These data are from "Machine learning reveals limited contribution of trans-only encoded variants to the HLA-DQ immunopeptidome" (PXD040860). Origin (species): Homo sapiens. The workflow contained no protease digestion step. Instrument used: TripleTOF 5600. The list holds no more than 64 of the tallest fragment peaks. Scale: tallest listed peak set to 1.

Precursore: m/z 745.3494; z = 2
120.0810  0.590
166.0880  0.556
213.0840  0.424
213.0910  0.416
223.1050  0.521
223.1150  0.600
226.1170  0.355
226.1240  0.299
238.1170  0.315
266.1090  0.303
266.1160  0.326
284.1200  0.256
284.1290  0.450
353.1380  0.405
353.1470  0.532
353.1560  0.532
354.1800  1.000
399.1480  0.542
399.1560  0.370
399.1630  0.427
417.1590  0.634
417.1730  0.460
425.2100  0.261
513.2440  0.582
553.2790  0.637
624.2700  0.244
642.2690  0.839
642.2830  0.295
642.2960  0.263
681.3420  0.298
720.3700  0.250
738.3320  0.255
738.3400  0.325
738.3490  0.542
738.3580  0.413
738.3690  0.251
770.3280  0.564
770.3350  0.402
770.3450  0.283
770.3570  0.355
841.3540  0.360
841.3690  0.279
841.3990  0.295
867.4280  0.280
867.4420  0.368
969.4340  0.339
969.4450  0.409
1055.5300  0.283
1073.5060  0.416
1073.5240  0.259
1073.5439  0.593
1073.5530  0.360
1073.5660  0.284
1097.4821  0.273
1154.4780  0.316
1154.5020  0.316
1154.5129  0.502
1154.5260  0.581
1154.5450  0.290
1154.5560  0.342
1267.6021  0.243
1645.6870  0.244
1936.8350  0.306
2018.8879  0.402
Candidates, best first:
- ETADPGAQAQQGLGF: 99%
Formula: C63H96N18O24 | Precursor error: -0.2 ppm | Intensity explained: 34% | Bond coverage: 9 of 14 | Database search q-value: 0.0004 | Precursor neutral mass: 1488.684 Da | Residues the ladder does not order: E1-D4, P5-A7
Peak assignments:
- 354.1800: int PGAQ
- 642.2690: b7+
- 417.1590: b4+
- 1073.5439: y11+
- 120.0810: imm F
- 166.0880: y1+
- 399.1480: b4-H2O+
- 223.1050: y2+
- 213.0840: b2-H2O+
- 770.3350: b8+
- 226.1170: int PGA
- 969.4340: b10+
- 1154.5020: b12+
- 841.3690: b9+
- 1097.4821: b11+
- 284.1200: b3-H2O+
- 720.3700: y7+
- 624.2700: b7-H2O+
- 1267.6021: b13+